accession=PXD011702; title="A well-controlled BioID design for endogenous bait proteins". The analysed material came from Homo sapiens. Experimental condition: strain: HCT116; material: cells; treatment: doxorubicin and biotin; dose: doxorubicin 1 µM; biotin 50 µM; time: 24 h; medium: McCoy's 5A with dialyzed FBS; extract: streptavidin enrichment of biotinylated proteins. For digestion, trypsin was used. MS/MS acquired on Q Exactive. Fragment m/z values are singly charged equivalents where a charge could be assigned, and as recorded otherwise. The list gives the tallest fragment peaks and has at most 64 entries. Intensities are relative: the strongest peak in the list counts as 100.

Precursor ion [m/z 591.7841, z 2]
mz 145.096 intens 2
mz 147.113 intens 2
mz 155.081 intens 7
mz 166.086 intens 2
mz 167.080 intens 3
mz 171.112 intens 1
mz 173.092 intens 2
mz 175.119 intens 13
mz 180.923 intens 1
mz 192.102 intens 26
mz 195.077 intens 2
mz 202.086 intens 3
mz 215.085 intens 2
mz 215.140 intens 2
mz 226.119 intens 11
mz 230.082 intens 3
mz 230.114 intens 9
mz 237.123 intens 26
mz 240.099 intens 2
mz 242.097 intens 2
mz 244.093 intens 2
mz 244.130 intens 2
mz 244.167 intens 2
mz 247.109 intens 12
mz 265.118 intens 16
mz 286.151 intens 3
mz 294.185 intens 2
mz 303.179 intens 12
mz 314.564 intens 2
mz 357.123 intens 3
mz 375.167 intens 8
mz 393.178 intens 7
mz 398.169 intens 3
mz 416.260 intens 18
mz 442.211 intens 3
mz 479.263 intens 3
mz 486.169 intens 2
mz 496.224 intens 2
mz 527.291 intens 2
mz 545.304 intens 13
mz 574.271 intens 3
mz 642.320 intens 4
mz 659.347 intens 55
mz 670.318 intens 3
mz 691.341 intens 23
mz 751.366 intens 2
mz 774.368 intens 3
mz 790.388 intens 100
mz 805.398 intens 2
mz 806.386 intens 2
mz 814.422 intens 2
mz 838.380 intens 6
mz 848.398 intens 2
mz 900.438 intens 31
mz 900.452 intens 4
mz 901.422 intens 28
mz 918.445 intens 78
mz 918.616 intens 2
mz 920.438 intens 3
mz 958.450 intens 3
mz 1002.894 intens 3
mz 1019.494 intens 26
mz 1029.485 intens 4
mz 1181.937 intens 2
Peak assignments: y1 +R = 175.119, y2 +Q = 303.179, y3 +L = 416.260, y4 +E = 545.304, y5 +N = 659.347, y6 +M = 790.388, y7 +Q = 918.445, y8 +T = 1019.494, b2 +YT = 265.118, b3 +Q = 393.178, y2-NH3 = 286.151, y4-H2O = 527.291, y5-NH3 = 642.320, y7-H2O = 900.438, y7-NH3 = 901.422, b2-H2O = 247.109, b3-H2O = 375.167, a2 = 237.123, int TQ = 230.114, int NE = 244.093
Suggested sequence: YTQMNELQR 0.99
PTMs: none; Chemical formula: C49H79N15O17S; Precursor error: +3.2 ppm; Matched intensity: 74%; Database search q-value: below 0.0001; From protein: Glutathione peroxidase 1 (GPX1, P07203); Residues: 56-64; Protein's organism: Homo sapiens; Neutral mass: 1181.554 Da; Termini: one end was not made by the enzyme